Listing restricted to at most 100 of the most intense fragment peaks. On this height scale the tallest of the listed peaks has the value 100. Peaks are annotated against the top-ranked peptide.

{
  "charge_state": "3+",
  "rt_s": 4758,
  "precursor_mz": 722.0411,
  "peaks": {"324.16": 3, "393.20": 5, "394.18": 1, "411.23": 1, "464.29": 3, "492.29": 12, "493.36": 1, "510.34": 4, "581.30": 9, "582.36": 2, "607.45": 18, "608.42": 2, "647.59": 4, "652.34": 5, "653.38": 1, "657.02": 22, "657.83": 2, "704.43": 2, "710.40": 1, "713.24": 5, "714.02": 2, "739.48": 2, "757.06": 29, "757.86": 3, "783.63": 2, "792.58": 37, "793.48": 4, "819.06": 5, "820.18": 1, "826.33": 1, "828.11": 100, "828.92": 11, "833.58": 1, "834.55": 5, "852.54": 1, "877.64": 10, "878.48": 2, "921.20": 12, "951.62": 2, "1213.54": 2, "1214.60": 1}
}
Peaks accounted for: 1213.54: y10, 607.45: y10++, 657.02: y11++, 713.24: y12++, 757.06: y13++, 792.58: y14++, 828.11: y15++, 877.64: y16++, 921.20: y17++, 324.16: b3, 411.23: b4, 510.34: b5, 581.30: b6, 652.34: b7, 819.06: y15-H2O++, 393.20: b4-H2O, 492.29: b5-H2O, 834.55: b9-H2O, 394.18: b4-H2O iso1, 493.36: b5-H2O iso1, 582.36: b6 iso1, 653.38: b7 iso1, 1214.60: y10 iso1
Ranking:
1. (pyro)-QLVSVAASLVPFLEHDDANR, probable
Calculated mass: 2163.0960 Da
Error: +2.5 ppm
Explained intensity: 87%
Cleavages seen: 8 of 19
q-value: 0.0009
Measured neutral mass: 2163.101 Da

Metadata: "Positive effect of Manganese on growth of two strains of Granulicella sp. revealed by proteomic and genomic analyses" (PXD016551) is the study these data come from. The sample originates from Granulicella sp. Sample details: strain: WH15; genome: CP042596; material: cells (cytosolic protein extract); time: day 4 of growth; medium: PSYL5 medium. Cleaved with trypsin. The measurements used LTQ Orbitrap Velos as the mass spectrometer and CID for fragmentation. Fragment tolerance: 0.5 m/z.